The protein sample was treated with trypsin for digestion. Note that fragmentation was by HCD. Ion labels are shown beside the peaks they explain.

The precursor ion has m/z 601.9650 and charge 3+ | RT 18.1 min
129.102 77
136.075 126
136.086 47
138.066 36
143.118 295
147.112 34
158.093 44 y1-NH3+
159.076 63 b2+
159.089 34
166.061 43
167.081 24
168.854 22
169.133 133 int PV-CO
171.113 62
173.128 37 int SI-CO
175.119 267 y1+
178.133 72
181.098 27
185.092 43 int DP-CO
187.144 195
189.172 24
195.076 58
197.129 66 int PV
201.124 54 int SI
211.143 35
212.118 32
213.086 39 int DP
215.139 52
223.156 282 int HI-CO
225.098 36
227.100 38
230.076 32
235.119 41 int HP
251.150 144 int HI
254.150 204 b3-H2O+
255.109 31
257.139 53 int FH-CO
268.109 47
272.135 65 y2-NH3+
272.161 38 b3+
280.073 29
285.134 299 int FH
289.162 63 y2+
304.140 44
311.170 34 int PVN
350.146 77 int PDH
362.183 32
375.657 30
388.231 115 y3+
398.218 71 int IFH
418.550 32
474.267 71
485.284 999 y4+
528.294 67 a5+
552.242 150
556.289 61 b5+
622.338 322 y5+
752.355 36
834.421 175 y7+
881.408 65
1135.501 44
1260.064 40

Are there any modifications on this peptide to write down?
No, none to report.

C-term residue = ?
Arginine (R).

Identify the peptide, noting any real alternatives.
ASIFHIEGDPDHPVNR (confidence 0.99)

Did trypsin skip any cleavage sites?
Zero.